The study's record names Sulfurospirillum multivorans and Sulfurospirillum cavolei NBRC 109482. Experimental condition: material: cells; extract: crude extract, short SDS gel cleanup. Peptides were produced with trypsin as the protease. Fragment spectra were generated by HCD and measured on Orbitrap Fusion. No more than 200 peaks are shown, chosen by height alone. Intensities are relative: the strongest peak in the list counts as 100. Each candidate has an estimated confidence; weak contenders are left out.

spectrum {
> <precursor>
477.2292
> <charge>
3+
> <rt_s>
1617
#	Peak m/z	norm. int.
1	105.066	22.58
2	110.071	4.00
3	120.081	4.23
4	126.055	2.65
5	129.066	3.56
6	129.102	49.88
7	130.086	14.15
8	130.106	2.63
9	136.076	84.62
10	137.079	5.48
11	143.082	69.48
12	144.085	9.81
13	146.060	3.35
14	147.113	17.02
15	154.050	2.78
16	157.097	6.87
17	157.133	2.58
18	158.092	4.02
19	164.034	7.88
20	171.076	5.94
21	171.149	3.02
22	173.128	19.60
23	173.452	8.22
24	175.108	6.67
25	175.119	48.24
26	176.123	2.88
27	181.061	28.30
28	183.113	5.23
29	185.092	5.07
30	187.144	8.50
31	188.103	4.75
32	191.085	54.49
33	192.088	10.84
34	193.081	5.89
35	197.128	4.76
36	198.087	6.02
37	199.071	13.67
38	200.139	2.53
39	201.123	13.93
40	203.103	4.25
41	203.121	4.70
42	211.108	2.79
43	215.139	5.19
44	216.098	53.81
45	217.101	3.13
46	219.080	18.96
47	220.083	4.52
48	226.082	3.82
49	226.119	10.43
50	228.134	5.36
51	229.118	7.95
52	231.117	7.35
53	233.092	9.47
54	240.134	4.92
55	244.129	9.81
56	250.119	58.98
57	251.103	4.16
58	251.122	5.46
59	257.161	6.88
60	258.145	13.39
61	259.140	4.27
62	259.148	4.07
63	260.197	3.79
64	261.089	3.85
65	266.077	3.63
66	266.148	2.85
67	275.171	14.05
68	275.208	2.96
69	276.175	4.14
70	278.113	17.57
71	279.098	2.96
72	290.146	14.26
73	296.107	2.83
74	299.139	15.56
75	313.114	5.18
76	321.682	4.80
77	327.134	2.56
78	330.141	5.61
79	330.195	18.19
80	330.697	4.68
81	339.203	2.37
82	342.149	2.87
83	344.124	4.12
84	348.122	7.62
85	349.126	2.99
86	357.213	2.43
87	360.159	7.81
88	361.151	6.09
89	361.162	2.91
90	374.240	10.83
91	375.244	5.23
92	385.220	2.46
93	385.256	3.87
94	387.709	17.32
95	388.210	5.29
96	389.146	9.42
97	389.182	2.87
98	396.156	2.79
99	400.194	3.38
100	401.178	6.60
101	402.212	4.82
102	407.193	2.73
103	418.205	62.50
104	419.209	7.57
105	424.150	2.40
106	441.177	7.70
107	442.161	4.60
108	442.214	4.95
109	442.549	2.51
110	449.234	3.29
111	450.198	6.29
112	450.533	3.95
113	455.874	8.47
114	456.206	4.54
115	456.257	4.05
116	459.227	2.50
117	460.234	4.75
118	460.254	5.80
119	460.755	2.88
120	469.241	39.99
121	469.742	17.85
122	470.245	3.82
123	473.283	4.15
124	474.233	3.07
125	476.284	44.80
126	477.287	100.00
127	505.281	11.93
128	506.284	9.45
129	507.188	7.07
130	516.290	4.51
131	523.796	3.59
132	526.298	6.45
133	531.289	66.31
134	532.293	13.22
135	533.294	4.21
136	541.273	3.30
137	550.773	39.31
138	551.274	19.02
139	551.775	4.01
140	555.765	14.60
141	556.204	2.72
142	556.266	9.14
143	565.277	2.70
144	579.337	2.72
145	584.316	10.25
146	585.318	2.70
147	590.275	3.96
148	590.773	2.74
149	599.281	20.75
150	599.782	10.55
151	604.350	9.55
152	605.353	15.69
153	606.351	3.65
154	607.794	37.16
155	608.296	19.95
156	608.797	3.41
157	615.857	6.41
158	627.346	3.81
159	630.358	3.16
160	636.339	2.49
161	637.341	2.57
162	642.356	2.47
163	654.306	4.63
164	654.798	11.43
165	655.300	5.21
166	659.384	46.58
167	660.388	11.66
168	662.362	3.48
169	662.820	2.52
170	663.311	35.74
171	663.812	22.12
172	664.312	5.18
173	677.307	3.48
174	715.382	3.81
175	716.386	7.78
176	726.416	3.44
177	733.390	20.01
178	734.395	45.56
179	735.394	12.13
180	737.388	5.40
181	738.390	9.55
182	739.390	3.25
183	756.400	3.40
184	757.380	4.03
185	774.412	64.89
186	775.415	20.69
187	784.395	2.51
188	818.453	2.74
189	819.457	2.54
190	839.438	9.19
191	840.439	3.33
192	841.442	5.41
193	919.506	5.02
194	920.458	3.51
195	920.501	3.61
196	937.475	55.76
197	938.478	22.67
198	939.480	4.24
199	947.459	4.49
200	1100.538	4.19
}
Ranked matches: {"SQNYYDKIQDR": 0.99}
Mods: none
Theoretical neutral mass: 1428.6634 Da
Precursor mass error: +1.7 ppm
Species: Sulfurospirillum multivorans
Measured neutral mass: 1428.666 Da
Residues whose order the peaks leave open: S1-Q2
What each peak is: 175.119 = y1, 290.146 = y2, 418.205 = y3, 531.289 = y4, 266.148 = y4²⁺, 659.384 = y5, 330.195 = y5²⁺, 774.412 = y6, 387.709 = y6²⁺, 937.475 = y7, 469.241 = y7²⁺, 1100.538 = y8, 550.773 = y8²⁺, 607.794 = y9²⁺, 216.098 = b2, 330.141 = b3, 450.198 = b7²⁺, 158.092 = y1-NH3, 400.194 = y3-H2O, 401.178 = y3-NH3, 642.356 = y5-NH3, 321.682 = y5-NH3²⁺, 756.400 = y6-H2O, 757.380 = y6-NH3, 460.234 = y7-H2O²⁺, 599.281 = y9-NH3²⁺, 662.820 = y10-H2O²⁺, 663.311 = y10-NH3²⁺, 198.087 = b2-H2O, 199.071 = b2-NH3, 313.114 = b3-NH3, 188.103 = a2, 244.129 = int DK, 250.119 = int NY-CO, 251.103 = int YD-CO, 278.113 = int NY, 279.098 = int YD, 299.139 = int YY-CO, 327.134 = int YY, 357.213 = int DKI, 407.193 = int YDK, 441.177 = int NYY, 442.161 = int YYD, 556.204 = int NYYD, 136.076 = Imm-Y, 137.079 = Imm-Y iso1, 176.123 = y1 iso1, 217.101 = b2 iso1, 251.122 = int NY-CO iso1, 330.697 = y5²⁺ iso1, 388.210 = y6²⁺ iso1, 419.209 = y3 iso1, 469.742 = y7²⁺ iso1, 470.245 = y7²⁺ iso2, 532.293 = y4 iso1, 533.294 = y4 iso2, 551.274 = y8²⁺ iso1, 551.775 = y8²⁺ iso2, 599.782 = y9-NH3²⁺ iso1, 608.296 = y9²⁺ iso1, 608.797 = y9²⁺ iso2, 660.388 = y5 iso1, 663.812 = y10-NH3²⁺ iso1, 664.312 = y10-NH3²⁺ iso2, 775.415 = y6 iso1, 938.478 = y7 iso1, 939.480 = y7 iso2
Another precursor seems to contribute: SMEVMVQK, charge 2, m/z 476.24; its peaks: 147.113 = y1, 219.080 = b2, 275.171 = y2, 348.122 = b3, 374.240 = y3, 505.281 = y4, 604.350 = y5, 733.390 = y6